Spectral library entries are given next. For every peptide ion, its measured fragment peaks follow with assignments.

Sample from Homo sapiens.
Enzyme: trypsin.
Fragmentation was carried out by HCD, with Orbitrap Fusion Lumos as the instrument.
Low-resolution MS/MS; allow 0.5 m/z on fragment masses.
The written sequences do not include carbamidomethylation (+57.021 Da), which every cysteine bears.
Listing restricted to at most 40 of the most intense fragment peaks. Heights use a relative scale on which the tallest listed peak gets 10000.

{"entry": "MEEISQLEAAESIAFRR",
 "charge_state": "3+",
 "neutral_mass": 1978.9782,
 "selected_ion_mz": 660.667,
 "peaks": [[158.99, 2025], [169.97, 2400], [175.06, 4712, "y1"], [183.08, 1940], [187.20, 1968], [188.10, 4658], [213.15, 1705], [215.09, 2206], [216.07, 2920], [225.01, 1785], [229.10, 1490], [232.99, 7285, "a2"], [234.02, 1422], [239.05, 1780], [243.01, 2288, "b2-H2O"], [260.95, 8906, "b2"], [274.61, 1802], [390.13, 3674, "b3"], [510.84, 2893, "y9²⁺"], [532.20, 1434, "y4-NH3"], [575.20, 1823, "y10²⁺"], [583.23, 1744], [632.39, 2189], [632.96, 2112], [663.36, 1572], [687.42, 3296], [695.95, 2498, "y12²⁺"], [739.32, 7202], [739.89, 10000, "y13²⁺"], [795.84, 1733], [796.32, 3232, "y14²⁺"], [808.34, 1471], [851.43, 2092, "y15-H2O²⁺"], [860.33, 4519], [860.88, 6030, "y15²⁺"], [861.40, 2529], [924.90, 1508], [925.43, 3291, "y16²⁺"], [950.46, 1742], [1003.50, 2230, "y9-NH3 or a9"]]}
Chance of being right: 0.99